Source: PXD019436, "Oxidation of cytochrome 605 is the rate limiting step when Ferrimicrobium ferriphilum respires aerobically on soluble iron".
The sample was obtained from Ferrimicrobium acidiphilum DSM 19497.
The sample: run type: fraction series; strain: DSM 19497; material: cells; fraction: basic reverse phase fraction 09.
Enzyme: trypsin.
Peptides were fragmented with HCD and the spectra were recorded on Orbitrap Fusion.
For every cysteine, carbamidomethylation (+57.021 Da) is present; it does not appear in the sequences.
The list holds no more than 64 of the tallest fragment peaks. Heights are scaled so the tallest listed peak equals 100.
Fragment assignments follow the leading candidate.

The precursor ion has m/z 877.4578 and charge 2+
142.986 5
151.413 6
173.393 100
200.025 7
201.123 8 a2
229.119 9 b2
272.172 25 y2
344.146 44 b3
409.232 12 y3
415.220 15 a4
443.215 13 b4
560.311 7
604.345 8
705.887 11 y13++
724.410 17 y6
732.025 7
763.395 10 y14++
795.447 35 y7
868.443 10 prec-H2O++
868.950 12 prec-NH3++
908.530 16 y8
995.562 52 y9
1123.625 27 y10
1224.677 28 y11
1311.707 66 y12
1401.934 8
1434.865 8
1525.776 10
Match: VEDVSTQSLATLTHPR
Probability: 0.99
PTMs: none
Precursor error: +0.2 ppm
Bonds covered: 11 of 15
Species: Ferrimicrobium acidiphilum
Measured neutral mass: 1752.901 Da
Stretches of unproven order: V1-E2, T11-T13, P15-R16